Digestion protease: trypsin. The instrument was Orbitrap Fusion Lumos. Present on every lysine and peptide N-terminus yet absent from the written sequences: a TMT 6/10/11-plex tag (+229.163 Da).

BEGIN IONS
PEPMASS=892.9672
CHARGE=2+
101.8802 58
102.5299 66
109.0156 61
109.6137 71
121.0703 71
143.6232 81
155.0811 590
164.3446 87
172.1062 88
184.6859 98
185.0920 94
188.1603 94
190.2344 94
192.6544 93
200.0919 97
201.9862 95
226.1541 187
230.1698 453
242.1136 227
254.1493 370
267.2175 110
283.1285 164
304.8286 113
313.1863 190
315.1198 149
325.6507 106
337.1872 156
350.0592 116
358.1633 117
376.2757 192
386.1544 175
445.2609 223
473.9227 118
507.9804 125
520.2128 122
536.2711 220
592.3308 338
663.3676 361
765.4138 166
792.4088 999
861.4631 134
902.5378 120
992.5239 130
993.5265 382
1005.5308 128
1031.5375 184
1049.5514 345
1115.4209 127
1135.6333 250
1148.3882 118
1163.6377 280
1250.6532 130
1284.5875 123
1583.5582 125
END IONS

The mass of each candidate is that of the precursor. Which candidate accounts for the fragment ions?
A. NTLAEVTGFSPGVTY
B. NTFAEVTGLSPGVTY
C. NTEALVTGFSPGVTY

Select B (NTFAEVTGLSPGVTY).

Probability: 99%
Ions assigned: 230.17 is tag ion, 242.11 is internal SPG, 254.15 is internal PGV, 283.13 is y2+, 445.26 is b2+, 536.27 is y5+, 592.33 is b3+, 663.37 is b4+, 792.41 is b5+, 992.52 is b7+, 993.53 is y10+, 1031.54 is b8-H2O+, 1049.55 is b8+